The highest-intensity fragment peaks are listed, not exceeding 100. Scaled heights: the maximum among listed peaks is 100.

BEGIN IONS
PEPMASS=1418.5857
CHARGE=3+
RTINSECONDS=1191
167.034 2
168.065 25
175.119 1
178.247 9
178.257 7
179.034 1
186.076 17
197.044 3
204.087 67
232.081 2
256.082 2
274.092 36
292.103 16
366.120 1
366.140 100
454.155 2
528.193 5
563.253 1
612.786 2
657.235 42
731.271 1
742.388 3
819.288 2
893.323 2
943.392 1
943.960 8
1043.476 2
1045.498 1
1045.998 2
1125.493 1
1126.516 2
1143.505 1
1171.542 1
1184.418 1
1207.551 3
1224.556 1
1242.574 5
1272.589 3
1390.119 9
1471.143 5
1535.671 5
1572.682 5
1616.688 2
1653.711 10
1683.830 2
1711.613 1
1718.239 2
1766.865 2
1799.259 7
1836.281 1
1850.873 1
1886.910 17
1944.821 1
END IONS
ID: LAN[Glycan:HexNAc5Hex6NeuAc2]LTQGEDQYYLR [90%]
Formula: C172H273N27O96
Theoretical neutral mass: 4252.7310 Da
Intensity explained: 78%
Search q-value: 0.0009
Taxon: Homo sapiens
Observed mass: 4252.735 Da
Order not shown by the fragments: L1-L4, G7-D9, Q10-L13
Peak assignments:
mz,ion
168.065,HexNAc-2H2O oxonium
175.119,y1
186.076,HexNAc-H2O oxonium
204.087,HexNAc oxonium
274.092,NeuAc-H2O oxonium
292.103,NeuAc oxonium
366.140,HexHexNAc oxonium
528.193,Hex2HexNAc oxonium
657.235,HexHexNAcNeuAc oxonium
742.388,y5
943.960,Y1++
1043.476,y8
1045.498,Y2++
1045.998,Y2++ isotope
1126.516,Y3++
1171.542,y9
1207.551,Y4++
1272.589,y10
1683.830,Y0
1886.910,Y1

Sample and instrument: Sample source (organism): Homo sapiens. Enzymatic digestion was performed using trypsin. Fragmentation was carried out by HCD, with Orbitrap Fusion Lumos as the instrument.